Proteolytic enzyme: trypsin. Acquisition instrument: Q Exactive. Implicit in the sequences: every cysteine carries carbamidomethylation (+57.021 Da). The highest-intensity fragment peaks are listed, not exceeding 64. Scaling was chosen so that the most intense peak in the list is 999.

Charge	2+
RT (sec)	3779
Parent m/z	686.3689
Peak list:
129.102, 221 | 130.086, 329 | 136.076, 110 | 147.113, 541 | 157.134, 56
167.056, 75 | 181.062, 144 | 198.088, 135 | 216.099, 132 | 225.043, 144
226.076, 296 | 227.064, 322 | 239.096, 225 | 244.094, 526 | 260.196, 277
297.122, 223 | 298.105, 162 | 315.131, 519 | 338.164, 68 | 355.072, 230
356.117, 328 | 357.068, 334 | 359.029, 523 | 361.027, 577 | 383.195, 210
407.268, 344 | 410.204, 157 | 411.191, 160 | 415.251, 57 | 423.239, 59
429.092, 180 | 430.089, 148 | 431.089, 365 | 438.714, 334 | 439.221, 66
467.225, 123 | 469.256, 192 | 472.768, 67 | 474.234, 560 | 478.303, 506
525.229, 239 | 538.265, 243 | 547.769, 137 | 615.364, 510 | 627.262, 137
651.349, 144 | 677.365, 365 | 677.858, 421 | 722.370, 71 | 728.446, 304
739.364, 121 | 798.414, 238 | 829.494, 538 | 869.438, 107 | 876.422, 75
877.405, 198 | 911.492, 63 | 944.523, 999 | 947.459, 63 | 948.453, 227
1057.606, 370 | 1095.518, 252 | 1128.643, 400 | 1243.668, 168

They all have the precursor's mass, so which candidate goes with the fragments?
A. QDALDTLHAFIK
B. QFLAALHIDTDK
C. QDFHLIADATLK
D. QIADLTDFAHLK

Chosen: A (QDALDTLHAFIK).

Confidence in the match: firm
Matched peaks: y1-H2O = 129.10; y1-NH3 = 130.09; y1 = 147.11; a2 = 216.10; b2-NH3 = 227.06; b2 = 244.09; y2 = 260.20; b3-H2O = 297.12; b3-NH3 = 298.11; b3 = 315.13; y3 = 407.27; b4-H2O = 410.20; b4-NH3 = 411.19; y7++ = 415.25; int. TLHA = 423.24; b8-H2O++ = 438.71; int. DTLH = 467.23; int. LHAF = 469.26; y8++ = 472.77; b9-H2O++ = 474.23; y4 = 478.30; b5-H2O = 525.23; b10-H2O++ = 547.77; y5 = 615.36; b6-NH3 = 627.26; p-H2O++ = 677.37; p-NH3++ = 677.86; y6 = 728.45; b7-H2O = 739.36; y7 = 829.49; b8-H2O = 876.42; b8-NH3 = 877.41; y8 = 944.52; b9-H2O = 947.46; b9-NH3 = 948.45; y9 = 1057.61; b10-NH3 = 1095.52; y10 = 1128.64; y11 = 1243.67